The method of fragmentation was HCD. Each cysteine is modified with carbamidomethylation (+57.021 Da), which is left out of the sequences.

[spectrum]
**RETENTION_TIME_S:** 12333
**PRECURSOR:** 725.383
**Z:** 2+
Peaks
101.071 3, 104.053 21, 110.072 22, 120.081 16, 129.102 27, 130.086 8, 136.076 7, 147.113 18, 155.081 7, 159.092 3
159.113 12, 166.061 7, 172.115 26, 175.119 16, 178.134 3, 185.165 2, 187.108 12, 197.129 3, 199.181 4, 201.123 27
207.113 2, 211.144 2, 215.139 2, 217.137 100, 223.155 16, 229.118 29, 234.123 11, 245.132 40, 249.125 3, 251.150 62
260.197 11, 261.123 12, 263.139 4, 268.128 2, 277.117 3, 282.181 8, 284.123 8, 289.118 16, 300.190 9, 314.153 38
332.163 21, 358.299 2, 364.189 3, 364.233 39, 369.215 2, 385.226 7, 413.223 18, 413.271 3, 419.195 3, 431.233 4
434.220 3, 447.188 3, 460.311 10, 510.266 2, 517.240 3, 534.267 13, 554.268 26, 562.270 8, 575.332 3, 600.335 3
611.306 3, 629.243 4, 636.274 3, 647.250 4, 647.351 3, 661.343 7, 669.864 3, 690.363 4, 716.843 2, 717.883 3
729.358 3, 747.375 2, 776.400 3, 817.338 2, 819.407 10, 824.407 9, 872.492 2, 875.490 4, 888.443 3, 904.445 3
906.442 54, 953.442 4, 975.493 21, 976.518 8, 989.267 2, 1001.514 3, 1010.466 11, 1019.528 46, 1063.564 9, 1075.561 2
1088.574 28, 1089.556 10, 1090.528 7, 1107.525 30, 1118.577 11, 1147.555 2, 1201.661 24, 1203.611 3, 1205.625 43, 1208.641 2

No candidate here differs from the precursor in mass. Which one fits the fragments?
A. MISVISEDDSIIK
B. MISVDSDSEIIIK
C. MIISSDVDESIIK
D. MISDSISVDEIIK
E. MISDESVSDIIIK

Option: A; peptide: MISVISEDDSIIK. b and y ion matches: 14 for A, 9 for B, 5 for C, 7 for D and 7 for E.

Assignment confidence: 99%
Fragment annotation: 104.053 = Imm-M | 129.102 = y1-H2O | 130.086 = y1-NH3 | 147.113 = y1 | 217.137 = a2 | 245.132 = b2 | 260.197 = y2 | 282.181 = ISV-H2O internal | 300.190 = ISV internal | 314.153 = b3-H2O | 332.163 = b3 | 413.223 = b4-H2O | 431.233 = b4 | 460.311 = y4 | 510.266 = y9 2+ | 575.332 = y5 | 690.363 = y6 | 819.407 = y7 | 888.443 = y8-H2O | 906.442 = y8 | 1001.514 = y9-H2O | 1019.528 = y9 | 1118.577 = y10 | 1205.625 = y11